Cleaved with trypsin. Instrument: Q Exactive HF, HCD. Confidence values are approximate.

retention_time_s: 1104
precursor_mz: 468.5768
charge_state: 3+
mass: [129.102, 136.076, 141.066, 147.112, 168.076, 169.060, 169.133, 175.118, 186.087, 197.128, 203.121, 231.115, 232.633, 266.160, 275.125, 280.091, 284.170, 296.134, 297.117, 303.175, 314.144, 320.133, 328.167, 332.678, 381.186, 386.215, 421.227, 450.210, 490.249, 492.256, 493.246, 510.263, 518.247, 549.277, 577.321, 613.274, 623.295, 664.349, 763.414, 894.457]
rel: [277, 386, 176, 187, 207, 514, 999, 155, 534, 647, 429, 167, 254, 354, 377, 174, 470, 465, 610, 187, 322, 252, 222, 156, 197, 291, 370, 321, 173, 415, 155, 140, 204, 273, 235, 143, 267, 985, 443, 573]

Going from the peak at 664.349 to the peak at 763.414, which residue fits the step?
With a residue mass of 99.068, valine (V) matches the gap of 99.065.

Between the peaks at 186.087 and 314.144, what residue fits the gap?
With a residue mass of 128.059, glutamine (Q) matches the gap of 128.057.

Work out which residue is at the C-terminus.
Lysine, written K.

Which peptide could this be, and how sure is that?
QGQPVMVSGVHHK
Estimated probability: 99%

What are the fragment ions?
internal PV-28 169.133, y6 664.349, internal PV 197.128, b3-17 297.117, y8 894.457, b2 186.087, b2-17 169.060, y2 284.170, b3-18 296.134, y7 763.414, internal VM-28 203.121, b5-18 492.256, internal HH 275.125, y3 421.227, y2-18 266.160, b3 314.144, y1-18 129.102, b6-18 623.295, y5 577.321, internal PVM 328.167, b2-18 168.076, internal SGVH 381.186, y1 147.112, internal VM 231.115, y6^2 332.678, b5 510.263